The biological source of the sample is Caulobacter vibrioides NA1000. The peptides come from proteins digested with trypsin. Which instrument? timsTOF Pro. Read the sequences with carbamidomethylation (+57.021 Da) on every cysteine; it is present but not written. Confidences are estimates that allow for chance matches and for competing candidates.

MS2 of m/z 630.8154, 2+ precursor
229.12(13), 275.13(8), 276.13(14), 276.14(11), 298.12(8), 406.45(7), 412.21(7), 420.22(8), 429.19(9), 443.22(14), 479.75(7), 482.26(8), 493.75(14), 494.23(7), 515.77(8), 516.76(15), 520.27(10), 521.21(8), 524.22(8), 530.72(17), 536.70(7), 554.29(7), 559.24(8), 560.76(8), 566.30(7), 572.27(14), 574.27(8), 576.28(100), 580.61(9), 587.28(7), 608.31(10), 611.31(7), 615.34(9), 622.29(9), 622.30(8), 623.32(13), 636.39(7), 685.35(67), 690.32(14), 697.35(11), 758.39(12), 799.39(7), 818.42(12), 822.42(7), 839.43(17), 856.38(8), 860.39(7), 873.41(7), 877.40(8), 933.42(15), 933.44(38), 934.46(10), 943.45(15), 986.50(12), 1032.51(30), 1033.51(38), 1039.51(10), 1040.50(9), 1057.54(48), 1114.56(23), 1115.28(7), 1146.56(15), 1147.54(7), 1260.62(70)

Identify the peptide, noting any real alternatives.
IDVDKNPGFAGQ (very high)

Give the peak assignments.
{"b2": 229.12, "y3": 275.13, "b8 2+": 420.22, "b4": 443.22, "b9 2+": 493.75, "y10 2+": 516.76, "b10-H2O 2+": 520.27, "b5-NH3": 554.29, "y6-NH3": 559.24, "y11 2+": 574.27, "y6": 576.28, "precursor-NH3 2+": 622.30, "b6": 685.35, "y7": 690.32, "y8": 818.42, "b8": 839.43, "y9": 933.44, "b9": 986.50, "y10": 1032.51, "y10 isotope": 1033.51, "b10-H2O": 1039.51, "b10-NH3": 1040.50, "b10": 1057.54, "b11": 1114.56, "y11": 1147.54, "precursor": 1260.62}

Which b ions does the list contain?
b2, b4, b6, b8, b9, b10 and b11.

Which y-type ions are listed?
y3, y6, y7, y8, y9, y10 and y11.